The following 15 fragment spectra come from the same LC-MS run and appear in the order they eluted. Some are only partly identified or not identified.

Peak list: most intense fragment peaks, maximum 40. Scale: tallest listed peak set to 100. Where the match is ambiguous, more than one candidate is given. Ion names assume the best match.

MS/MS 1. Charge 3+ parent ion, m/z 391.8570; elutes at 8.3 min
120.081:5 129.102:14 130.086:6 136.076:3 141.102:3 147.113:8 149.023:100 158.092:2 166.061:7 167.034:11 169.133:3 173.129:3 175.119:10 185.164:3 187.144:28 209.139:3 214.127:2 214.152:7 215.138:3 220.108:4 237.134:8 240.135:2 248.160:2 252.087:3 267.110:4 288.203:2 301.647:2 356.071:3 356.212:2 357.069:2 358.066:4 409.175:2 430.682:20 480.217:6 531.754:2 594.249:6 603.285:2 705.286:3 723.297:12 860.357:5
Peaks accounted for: 147.113 [y1 +K]; 248.160 [y2 +T]; 409.175 [y3 +C[+58.0055]]; 594.249 [y5 +GQ]; 723.297 [y6 +E]; 860.357 [y7 +H]; 430.682 [y7(2+)]; 480.217 [y8(2+) +V]; 215.138 [b2 +TL]; 129.102 [y1-18]; 130.086 [y1-17]; 705.286 [y6-18]; 187.144 [a2]
Candidate sequences:
- TLVHEGQC[+58.0055]TK	probable

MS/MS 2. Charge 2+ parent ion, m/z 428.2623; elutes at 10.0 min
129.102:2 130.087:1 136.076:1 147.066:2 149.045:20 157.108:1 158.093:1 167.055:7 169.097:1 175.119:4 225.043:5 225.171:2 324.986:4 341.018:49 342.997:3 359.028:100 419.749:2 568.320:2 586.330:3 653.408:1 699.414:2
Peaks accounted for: 175.119 [y1 +R]; 586.330 [y6]; 699.414 [y7 +L]; 568.320 [b6]; 157.108 [y1-18]; 158.093 [y1-17]; 419.749 [parent-17(2+)]
Candidate sequences:
- RLPGSGLR	probable

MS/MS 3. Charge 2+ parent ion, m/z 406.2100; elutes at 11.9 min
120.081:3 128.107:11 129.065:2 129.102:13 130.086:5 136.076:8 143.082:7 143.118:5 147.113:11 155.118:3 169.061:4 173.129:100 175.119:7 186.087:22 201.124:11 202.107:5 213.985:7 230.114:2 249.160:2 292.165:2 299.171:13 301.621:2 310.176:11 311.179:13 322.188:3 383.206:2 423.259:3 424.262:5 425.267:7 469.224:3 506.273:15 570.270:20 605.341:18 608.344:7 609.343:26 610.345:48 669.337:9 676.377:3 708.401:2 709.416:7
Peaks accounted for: 175.119 [y1 +R]; 322.188 [y2 +F]; 469.224 [y3 +M[Oxidation]]; 570.270 [y4 +T]; 669.337 [y5 +V]; 143.082 [b2 +AA]; 506.273 [y4-64]; 605.341 [y5-64]; 676.377 [y6-64]; 120.081 [Imm-F]
Candidate sequences:
- AAVTM[Oxidation]FR	probable

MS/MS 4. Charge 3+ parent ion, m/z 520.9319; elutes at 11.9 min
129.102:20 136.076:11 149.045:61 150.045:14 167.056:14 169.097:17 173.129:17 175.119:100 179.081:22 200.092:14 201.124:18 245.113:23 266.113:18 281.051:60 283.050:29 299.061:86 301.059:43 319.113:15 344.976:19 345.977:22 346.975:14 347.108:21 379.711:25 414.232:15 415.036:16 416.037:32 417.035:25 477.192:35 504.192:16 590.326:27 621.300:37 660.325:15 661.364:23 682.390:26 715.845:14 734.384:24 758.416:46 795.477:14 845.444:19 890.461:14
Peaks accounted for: 175.119 [y1 +R]; 890.461 [y7]; 660.325 [y12(2+)]; 715.845 [y13-17(2+)]
Candidate sequences:
- IQDGSGLSKEEIER	possible

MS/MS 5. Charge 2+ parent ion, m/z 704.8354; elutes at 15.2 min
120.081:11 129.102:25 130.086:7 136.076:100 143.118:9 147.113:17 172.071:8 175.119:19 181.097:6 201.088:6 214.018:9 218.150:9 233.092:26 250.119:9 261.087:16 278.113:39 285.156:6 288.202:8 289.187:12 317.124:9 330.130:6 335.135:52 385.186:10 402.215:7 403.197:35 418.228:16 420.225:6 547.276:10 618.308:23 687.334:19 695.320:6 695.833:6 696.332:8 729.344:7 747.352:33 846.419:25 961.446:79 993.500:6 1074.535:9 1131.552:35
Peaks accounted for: 147.113 [y1 +K]; 218.150 [y2 +A]; 289.187 [y3 +A]; 418.228 [y4 +E]; 547.276 [y5 +E]; 618.308 [y6 +A]; 747.352 [y7 +E]; 846.419 [y8 +V]; 961.446 [y9 +D]; 1074.535 [y10 +I]; 1131.552 [y11 +G]; 278.113 [b2 +YN]; 335.135 [b3 +G]; 129.102 [y1-18]; 130.086 [y1-17]; 729.344 [y7-18]; 261.087 [b2-17]; 317.124 [b3-18]; 250.119 [a2]; 695.833 [parent-18(2+)]; 172.071 [int NG]; 201.088 [int EA]; 285.156 [int NGI]; 330.130 [int EAE]; 136.076 [Imm-Y]; 696.332 [parent-18(2+) isotope]
Candidate sequences:
- YNGIDVEAEEAAK	confident

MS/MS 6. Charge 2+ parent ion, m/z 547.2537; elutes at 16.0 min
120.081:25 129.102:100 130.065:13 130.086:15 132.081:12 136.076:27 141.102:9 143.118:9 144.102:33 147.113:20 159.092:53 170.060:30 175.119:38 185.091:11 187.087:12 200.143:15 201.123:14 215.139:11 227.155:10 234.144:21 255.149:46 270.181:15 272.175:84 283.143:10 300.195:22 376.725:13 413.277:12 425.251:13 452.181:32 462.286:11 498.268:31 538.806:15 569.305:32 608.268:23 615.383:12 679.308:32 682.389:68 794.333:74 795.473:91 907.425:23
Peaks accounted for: 147.113 [y1 +K]; 234.144 [y2 +S]; 452.181 [y4 +GC[+58.0055]]; 608.268 [y6 +GV]; 679.308 [y7 +A]; 794.333 [y8 +D]; 907.425 [y9 +I]; 129.102 [y1-18]; 130.086 [y1-17]; 272.175 [a2]; 159.092 [Imm-W]
Candidate sequences:
- WIDAGVGC[+58.0055]SK	probable

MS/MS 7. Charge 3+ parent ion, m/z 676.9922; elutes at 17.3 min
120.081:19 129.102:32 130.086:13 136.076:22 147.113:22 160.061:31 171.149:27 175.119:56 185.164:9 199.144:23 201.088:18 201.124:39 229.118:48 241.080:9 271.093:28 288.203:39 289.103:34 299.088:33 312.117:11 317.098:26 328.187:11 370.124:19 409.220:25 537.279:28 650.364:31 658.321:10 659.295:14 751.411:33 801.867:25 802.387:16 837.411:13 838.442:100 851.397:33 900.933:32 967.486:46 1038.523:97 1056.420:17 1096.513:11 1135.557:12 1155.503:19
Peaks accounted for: 175.119 [y1 +R]; 288.203 [y2 +L]; 801.867 [y14(2+)]; 851.397 [y15(2+) +V]; 900.933 [y16(2+) +V]; 229.118 [b2 +VE]; 328.187 [b3 +V]; 201.124 [a2]
Candidate sequences:
- VEVVAC[+58.0055]RPNGDVDVDDLR	probable

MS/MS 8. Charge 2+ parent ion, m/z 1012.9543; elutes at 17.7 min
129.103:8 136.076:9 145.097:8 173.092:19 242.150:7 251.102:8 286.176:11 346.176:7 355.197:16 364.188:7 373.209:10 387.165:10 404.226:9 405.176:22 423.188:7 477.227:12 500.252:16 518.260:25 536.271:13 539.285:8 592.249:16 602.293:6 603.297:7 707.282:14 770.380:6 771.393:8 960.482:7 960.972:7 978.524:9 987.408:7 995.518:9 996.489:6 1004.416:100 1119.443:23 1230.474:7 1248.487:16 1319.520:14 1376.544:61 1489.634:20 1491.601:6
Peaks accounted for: 477.227 [y4]; 707.282 [y6 +DD]; 1004.416 [y9 +PAE]; 1119.443 [y10 +D]; 1248.487 [y11 +E]; 1319.520 [y12 +A]; 1376.544 [y13 +G]; 1489.634 [y14 +L]; 173.092 [b2 +TA]; 286.176 [b3 +I]; 373.209 [b4 +S]; 536.271 [b5 +Y]; 129.103 [y1-18]; 1230.474 [y11-18]; 355.197 [b4-18]; 518.260 [b5-18]; 145.097 [a2]; 242.150 [int LGA]; 251.102 [int SY]; 346.176 [int ISY-18]; 364.188 [int ISY]; 136.076 [Imm-Y]
Candidate sequences:
- TAISYLGAEDPAEDDNSEK	confident

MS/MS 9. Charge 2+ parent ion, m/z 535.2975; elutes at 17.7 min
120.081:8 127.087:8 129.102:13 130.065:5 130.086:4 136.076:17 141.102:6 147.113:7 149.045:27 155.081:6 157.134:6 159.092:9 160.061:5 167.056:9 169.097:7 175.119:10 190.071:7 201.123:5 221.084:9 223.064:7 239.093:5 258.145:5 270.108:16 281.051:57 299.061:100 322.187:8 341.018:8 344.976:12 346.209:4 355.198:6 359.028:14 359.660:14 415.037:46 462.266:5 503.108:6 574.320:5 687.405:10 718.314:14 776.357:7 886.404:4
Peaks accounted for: 147.113 [y1 +K]; 346.209 [y3 +AQ]; 574.320 [y5 +EV]; 687.405 [y6 +L]; 155.081 [b2 +GP]; 270.108 [b3 +D]; 129.102 [y1-18]; 130.086 [y1-17]; 258.145 [y2-17]; 127.087 [a2]
Candidate sequences:
- GPDILEVAQK	probable

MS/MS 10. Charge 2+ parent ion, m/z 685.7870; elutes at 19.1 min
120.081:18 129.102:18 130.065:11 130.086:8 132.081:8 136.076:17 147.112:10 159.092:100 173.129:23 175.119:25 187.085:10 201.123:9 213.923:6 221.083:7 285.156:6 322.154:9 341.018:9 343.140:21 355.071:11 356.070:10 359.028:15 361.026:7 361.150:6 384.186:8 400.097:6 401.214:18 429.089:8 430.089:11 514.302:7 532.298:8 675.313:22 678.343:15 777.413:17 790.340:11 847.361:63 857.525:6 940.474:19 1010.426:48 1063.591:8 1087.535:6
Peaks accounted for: 175.119 [y1 +R]; 401.214 [y3 +PE]; 514.302 [y4 +L]; 675.313 [y5 +C[+58.0055]]; 790.340 [y6 +D]; 847.361 [y7 +G]; 1010.426 [y8 +Y]; 361.150 [b3 +SSW]; 384.186 [y3-17]; 343.140 [b3-18]; 136.076 [Imm-Y]; 159.092 [Imm-W]
Candidate sequences:
- SSWYGDC[+58.0055]LPER	probable

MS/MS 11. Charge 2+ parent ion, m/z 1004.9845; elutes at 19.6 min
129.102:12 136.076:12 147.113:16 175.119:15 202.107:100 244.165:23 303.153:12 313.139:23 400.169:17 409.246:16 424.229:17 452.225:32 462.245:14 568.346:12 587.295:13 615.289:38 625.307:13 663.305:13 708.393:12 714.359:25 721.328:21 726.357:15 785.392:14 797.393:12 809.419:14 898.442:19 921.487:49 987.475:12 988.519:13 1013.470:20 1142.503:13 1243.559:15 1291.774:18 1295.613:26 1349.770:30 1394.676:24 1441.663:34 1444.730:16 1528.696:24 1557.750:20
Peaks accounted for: 147.113 [y1 +K]; 409.246 [y3 +YV]; 708.393 [y6 +ALD]; 1295.613 [y12]; 1394.676 [y13 +V]; 1557.750 [y14 +Y]; 452.225 [b5]; 615.289 [b6 +Y]; 714.359 [b7 +V]; 785.392 [b8 +A]; 129.102 [y1-18]; 424.229 [a5]; 587.295 [a6]; 136.076 [Imm-Y]
Candidate sequences:
- SGVAHYVASGEQDALDYVK	probable

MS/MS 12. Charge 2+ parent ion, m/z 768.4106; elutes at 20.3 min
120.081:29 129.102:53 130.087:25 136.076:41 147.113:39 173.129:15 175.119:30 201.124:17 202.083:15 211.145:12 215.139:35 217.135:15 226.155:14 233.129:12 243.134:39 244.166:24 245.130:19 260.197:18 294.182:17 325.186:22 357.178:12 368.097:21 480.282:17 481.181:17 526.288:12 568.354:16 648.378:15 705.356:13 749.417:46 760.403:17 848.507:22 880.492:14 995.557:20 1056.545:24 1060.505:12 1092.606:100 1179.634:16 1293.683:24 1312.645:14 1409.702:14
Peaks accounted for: 175.119 [y1 +R]; 749.417 [y7]; 995.557 [y9 +FV]; 1092.606 [y10 +P]; 1179.634 [y11 +S]; 1293.683 [y12 +N]; 243.134 [b2 +IE]; 357.178 [b3 +N]; 215.139 [a2]; 120.081 [Imm-F]
Candidate sequences:
- IENSPFVTATTSLR	confident

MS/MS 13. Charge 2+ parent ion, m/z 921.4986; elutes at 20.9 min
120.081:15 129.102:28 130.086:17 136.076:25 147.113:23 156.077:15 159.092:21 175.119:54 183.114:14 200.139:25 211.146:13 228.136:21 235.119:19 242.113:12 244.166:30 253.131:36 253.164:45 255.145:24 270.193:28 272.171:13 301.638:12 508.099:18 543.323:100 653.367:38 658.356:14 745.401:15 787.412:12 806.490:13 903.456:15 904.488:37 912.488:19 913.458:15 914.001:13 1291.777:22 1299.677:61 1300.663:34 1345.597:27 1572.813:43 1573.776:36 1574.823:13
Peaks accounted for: 175.119 [y1 +R]; 272.171 [y2 +P]; 543.323 [y5 +ISA]; 1572.813 [y15]; 270.193 [b2 +LR]; 658.356 [b6]; 1299.677 [b12]; 255.145 [y2-17]; 253.164 [b2-17]; 912.488 [parent-18(2+)]; 200.139 [int NL-28]; 228.136 [int NL]; 120.081 [Imm-F]
Candidate sequences:
- LRPSFGAVNLEDISAPR	probable

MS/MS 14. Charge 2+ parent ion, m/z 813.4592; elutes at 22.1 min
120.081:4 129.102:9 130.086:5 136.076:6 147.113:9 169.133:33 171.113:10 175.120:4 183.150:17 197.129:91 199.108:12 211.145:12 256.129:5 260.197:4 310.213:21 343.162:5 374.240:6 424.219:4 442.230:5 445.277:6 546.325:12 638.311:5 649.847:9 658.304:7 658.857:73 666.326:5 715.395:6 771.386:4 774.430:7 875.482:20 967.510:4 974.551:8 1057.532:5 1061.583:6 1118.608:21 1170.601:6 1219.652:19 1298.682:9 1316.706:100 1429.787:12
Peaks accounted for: 147.113 [y1 +K]; 260.197 [y2 +L]; 374.240 [y3 +N]; 445.277 [y4 +A]; 546.325 [y5 +T]; 774.430 [y7 +DL]; 875.482 [y8 +T]; 974.551 [y9 +V]; 1061.583 [y10 +S]; 1118.608 [y11 +G]; 1219.652 [y12 +T]; 1316.706 [y13 +P]; 658.857 [y13(2+)]; 1429.787 [y14 +I]; 715.395 [y14(2+)]; 197.129 [b2 +VP]; 310.213 [b3 +I]; 967.510 [b10]; 129.102 [y1-18]; 130.086 [y1-17]; 649.847 [y13-18(2+)]; 169.133 [a2]; 171.113 [int PT-28]; 183.150 [int PI-28]; 199.108 [int PT]; 211.145 [int PI]; 256.129 [int PTG]; 343.162 [int PTGS]; 442.230 [int PTGSV]
Candidate sequences:
- VPIPTGSVTDLTANLK	confident

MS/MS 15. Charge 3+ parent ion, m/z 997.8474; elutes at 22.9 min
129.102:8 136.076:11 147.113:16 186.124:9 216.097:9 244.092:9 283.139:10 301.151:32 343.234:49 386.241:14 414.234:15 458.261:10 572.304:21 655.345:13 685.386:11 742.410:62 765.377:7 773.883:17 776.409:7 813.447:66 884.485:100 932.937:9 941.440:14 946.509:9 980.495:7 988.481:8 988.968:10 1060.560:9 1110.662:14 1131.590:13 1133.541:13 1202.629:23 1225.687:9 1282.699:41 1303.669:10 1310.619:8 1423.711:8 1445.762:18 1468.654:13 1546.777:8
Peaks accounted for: 147.113 [y1 +K]; 343.234 [y3 +PV]; 458.261 [y4 +D]; 572.304 [y5 +N]; 685.386 [y6 +I]; 742.410 [y7 +G]; 813.447 [y8 +A]; 884.485 [y9 +A]; 1110.662 [y11 +LL]; 1225.687 [y12 +D]; 1282.699 [y13 +G]; 1445.762 [y14 +Y]; 301.151 [b3 +VSN]; 414.234 [b4 +L]; 776.409 [b8]; 946.509 [b10 +GL]; 1060.560 [b11 +N]; 1131.590 [b12 +A]; 1202.629 [b13 +A]; 1303.669 [b14 +T]; 773.883 [b16(2+) +NE]; 941.440 [b19(2+) +YGD]; 129.102 [y1-18]; 283.139 [b3-18]; 765.377 [b16-17(2+)]; 988.968 [b20-18(2+)]; 386.241 [a4]; 216.097 [int TN]; 244.092 [int NE]; 136.076 [Imm-Y]
Candidate sequences:
- VSNLPAGHGLNAATNEYGDLLAAGINDPVK	confident

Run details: The protease used was trypsin. Mass spectrometer: Q Exactive HF. Fragmentation method: HCD.